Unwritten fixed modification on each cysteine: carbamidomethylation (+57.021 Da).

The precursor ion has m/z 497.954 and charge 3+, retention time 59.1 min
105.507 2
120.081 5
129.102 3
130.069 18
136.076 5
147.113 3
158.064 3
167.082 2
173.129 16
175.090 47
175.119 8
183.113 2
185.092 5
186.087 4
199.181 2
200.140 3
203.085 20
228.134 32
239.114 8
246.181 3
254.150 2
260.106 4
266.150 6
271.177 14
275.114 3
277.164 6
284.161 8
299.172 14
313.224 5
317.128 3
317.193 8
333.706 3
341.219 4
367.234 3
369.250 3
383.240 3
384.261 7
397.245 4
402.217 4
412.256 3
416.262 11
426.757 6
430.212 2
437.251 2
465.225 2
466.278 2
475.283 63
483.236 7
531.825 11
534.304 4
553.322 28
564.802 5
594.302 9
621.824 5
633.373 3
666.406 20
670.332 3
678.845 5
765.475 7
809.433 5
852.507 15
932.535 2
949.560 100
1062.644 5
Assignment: MAGGLLPSVIHVAAR
Estimated confidence: firm
PTMs: none
Theoretical neutral mass: 1490.8392 Da
Matched intensity: 75%
Bonds covered: 12 of 14
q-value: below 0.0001
From protein: Pyruvate-ferredoxin/flavodoxin oxidoreductase (por, A0AA86AQI5)
Residues: 100-114
Species: Sulfurospirillum multivorans
Neutral mass: 1490.840 Da
Order not shown by the fragments: M1-A2
Peak annotations:
105.507 2 ?
120.081 5 ?
129.102 3 ?
130.069 18 ?
136.076 5 ?
147.113 3 ?
158.064 3 ?
167.082 2 internal PS-H2O
173.129 16 ?
175.090 47 a2+
175.119 8 y1+
183.113 2 ?
185.092 5 internal PS
186.087 4 internal AGG
199.181 2 ?
200.140 3 ?
203.085 20 b2+
228.134 32 internal GGL
239.114 8 ?
246.181 3 ?
254.150 2 ?
260.106 4 b3+
266.150 6 internal PSV-H2O
271.177 14 ?
275.114 3 ?
277.164 6 y5++
284.161 8 internal PSV
299.172 14 internal AGGL
313.224 5 ?
317.128 3 b4+
317.193 8 y3+
333.706 3 y6++
341.219 4 internal GGLL
367.234 3 ?
369.250 3 ?
383.240 3 y7++
384.261 7 ?
397.245 4 internal LPSV
402.217 4 a5+
412.256 3 ?
416.262 11 y4+
426.757 6 y8++
430.212 2 b5+
437.251 2 internal SVIH
465.225 2 ?
466.278 2 y9-H2O++
475.283 63 y9++
483.236 7 ?
531.825 11 y10++
534.304 4 internal PSVIH
553.322 28 y5+
564.802 5 ?
594.302 9 ?
621.824 5 ?
633.373 3 internal PSVIHV
666.406 20 y6+
670.332 3 ?
678.845 5 ?
765.475 7 y7+
809.433 5 ?
852.507 15 y8+
932.535 2 y9-NH3+
949.560 100 y9+
1062.644 5 y10+

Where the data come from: The study's record names Sulfurospirillum multivorans and Sulfurospirillum cavolei NBRC 109482. Proteolysis: trypsin. Mass spectrometer: Orbitrap Fusion. Fragmentation method: HCD.